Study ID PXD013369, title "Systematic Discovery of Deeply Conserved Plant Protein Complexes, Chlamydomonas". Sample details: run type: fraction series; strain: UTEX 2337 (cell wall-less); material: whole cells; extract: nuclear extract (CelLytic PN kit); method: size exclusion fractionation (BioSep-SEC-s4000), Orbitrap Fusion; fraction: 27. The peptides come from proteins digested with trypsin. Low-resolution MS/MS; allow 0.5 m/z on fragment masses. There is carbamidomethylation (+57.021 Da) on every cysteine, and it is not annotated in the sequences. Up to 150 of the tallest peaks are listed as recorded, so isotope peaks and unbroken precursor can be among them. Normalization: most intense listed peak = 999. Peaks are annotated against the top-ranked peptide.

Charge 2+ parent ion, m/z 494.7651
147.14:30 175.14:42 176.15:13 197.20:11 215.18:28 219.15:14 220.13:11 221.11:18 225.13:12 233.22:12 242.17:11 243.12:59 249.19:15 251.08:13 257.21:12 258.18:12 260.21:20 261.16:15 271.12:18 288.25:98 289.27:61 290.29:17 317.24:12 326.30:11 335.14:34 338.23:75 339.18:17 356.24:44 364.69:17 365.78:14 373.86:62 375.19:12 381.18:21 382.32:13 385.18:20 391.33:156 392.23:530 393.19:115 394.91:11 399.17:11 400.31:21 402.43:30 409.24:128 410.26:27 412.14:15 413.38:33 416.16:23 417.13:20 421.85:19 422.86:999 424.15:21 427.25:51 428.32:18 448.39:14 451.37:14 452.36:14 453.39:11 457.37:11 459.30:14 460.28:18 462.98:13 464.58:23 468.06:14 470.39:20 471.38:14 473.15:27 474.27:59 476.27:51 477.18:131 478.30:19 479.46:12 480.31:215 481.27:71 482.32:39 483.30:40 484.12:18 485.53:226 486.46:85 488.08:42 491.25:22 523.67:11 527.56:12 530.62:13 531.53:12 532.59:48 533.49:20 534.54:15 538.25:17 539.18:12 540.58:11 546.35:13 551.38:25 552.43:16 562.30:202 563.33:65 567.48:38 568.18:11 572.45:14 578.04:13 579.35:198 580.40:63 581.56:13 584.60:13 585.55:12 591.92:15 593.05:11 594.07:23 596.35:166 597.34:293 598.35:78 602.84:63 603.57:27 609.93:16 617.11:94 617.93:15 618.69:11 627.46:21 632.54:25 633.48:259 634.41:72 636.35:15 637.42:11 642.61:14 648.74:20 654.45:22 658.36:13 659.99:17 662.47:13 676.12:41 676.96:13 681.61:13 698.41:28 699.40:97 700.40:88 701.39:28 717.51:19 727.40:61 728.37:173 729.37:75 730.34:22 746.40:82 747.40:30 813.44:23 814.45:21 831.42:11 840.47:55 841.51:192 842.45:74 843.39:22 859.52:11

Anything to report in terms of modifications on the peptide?
None to report.

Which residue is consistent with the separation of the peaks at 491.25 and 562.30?
Taking the difference yields 71.05, in agreement with alanine (A), residue mass 71.04.

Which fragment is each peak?
mz,ion
175.14,y1 +R
335.14,y2 +C
392.23,y3 +G
491.25,y4 +V
562.30,y5 +A
633.48,y6 +A
746.40,y7 +L
243.12,b2 +EL
356.24,b3 +L
427.25,b4 +A
597.34,b6 +AV
654.45,b7 +G
814.45,b8 +C
474.27,y4-NH3
728.37,y7-H2O
841.51,y8-H2O
338.23,b3-H2O
409.24,b4-H2O
480.31,b5-H2O
579.35,b6-H2O
215.18,a2
393.19,y3 13C
410.26,b4-H2O 13C
428.32,b4 13C
481.27,b5-H2O 13C
563.33,y5 13C
580.40,b6-H2O 13C
598.35,b6 13C
634.41,y6 13C
747.40,y7 13C

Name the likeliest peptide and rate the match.
ELLAAVGCR - very strong, 99%

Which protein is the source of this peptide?
Uncharacterized protein (CHLRE_07g351000v5, A0A2K3DLB1), residues 460 to 468.

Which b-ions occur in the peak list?
b2, b3, b4, b6, b7 and b8.

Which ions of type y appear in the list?
y1, y2, y3, y4, y5, y6 and y7.

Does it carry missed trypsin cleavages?
None were missed.